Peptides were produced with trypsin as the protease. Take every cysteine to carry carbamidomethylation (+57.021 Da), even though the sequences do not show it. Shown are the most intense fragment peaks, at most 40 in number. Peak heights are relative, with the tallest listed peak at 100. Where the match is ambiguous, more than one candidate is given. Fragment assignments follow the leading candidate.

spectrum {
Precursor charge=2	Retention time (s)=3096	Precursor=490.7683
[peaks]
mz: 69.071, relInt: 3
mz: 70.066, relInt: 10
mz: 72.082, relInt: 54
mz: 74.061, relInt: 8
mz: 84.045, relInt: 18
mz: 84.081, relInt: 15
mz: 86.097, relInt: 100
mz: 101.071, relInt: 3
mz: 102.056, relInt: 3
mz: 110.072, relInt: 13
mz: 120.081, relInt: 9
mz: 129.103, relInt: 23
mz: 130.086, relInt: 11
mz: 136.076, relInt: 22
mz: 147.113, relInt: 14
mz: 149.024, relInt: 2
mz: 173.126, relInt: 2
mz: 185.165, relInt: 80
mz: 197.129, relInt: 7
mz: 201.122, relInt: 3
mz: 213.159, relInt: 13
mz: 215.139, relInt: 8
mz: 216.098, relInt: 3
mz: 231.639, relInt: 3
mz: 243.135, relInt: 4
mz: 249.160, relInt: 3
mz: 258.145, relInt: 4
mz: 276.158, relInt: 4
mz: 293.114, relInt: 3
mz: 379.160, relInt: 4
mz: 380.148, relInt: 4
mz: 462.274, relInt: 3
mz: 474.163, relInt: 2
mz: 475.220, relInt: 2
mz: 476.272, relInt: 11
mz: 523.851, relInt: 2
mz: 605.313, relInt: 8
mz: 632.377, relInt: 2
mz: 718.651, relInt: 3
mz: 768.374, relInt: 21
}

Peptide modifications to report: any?
None.

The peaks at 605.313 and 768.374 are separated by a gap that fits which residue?
The interval measures 163.061 and matches tyrosine (Y), residue mass 163.063.

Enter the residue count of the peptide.
The peptide has 8 residues.

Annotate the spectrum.
  72.08 V immonium
  84.05 E-H2O immonium
  84.08 K-NH3 immonium
  86.10 L/I immonium
  102.06 E immonium
  129.10 y1-H2O
  130.09 y1-NH3
  136.08 Y immonium
  147.11 y1
  185.17 a2
  201.12 int(SL)
  213.16 b2
  215.14 int(LE-CO)
  243.14 int(LE)
  258.15 y2-H2O
  276.16 y2
  293.11 int(YE)
  380.15 int(YES)
  476.27 y4
  605.31 y5
  768.37 y6

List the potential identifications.
  VIYESLEK, probability 99%

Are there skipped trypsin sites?
None present.

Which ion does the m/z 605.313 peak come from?
Peak m/z 605.313 -> y5: the last 5 residues (ESLEK), charge 1+.

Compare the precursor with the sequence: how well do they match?
The calculated value is m/z 490.7686, and the resulting error is -0.6 ppm.